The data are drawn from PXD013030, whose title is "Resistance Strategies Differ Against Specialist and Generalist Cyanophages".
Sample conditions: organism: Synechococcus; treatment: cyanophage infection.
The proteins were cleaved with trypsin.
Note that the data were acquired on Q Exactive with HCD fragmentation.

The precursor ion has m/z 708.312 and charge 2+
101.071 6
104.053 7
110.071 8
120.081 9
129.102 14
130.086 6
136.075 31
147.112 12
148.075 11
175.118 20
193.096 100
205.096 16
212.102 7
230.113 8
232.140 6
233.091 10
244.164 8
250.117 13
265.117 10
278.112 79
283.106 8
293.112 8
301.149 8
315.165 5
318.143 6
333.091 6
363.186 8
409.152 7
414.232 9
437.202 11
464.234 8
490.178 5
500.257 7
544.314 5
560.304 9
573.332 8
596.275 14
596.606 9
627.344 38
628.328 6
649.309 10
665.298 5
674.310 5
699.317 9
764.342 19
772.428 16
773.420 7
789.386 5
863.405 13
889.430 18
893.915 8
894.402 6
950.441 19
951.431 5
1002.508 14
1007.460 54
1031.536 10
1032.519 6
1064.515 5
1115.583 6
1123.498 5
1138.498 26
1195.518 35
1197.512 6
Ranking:
- (cam)-YGMGSVDNATSEK	0.85
Modified residues: carbamidomethylation on the N-terminus; Theoretical neutral mass: 1414.6035 Da; Share of listed intensity explained: 52%; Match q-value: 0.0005; Precursor neutral mass: 1414.609 Da; Stretches of unproven order: N8-A9, S11-E12
Peak identities:
- imm M, 104.053
- y1-H2O, 129.102
- y1-NH3, 130.086
- imm Y, 136.075
- y1, 147.112
- a1, 193.096
- a2, 250.117
- b2, 278.112
- y3, 363.186
- b3, 409.152
- y4, 464.234
- y6, 649.309
- y7, 764.342
- y8, 863.405
- y9, 950.441
- y10, 1007.460
- y11, 1138.498
- y12, 1195.518